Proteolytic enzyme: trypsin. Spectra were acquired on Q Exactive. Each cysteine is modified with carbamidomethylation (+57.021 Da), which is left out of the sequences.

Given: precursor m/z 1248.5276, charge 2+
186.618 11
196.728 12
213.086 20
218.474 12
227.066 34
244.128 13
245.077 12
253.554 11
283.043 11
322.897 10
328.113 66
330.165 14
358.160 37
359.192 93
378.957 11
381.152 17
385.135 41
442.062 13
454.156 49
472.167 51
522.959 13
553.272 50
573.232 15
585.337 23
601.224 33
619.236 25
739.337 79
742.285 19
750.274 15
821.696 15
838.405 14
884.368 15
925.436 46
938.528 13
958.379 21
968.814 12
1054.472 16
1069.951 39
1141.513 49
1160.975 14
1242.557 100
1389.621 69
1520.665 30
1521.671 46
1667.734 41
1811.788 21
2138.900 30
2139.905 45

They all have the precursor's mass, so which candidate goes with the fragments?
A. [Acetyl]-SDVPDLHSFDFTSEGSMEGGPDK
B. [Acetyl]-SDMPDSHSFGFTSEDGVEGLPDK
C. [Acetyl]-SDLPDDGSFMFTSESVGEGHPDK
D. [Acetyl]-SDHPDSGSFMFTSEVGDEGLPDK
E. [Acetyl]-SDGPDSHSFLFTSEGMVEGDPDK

C: [Acetyl]-SDLPDDGSFMFTSESVGEGHPDK. Matched fragment ions of the b and y series: 2 for A, 2 for B, 17 for C, 2 for D and 2 for E.

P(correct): 0.99
Peak labels:
359.192	y3+
553.272	y5+
739.337	y7+
838.405	y8+
925.436	y9+
1054.472	y10+
1141.513	y11+
1242.557	y12+
1389.621	y13+
1520.665	y14+
1667.734	y15+
1811.788	y17+
2138.900	y20+
1069.951	y20++
245.077	b2+
358.160	b3+
742.285	b7+
244.128	y2-H2O+
227.066	b2-H2O+
958.379	b9-H2O+
330.165	a3+
213.086	internal PD
328.113	internal PDD
381.152	internal GEGH
385.135	internal PDDG
472.167	internal PDDGS
619.236	internal PDDGSF
1521.671	y14+ isotope
2139.905	y20+ isotope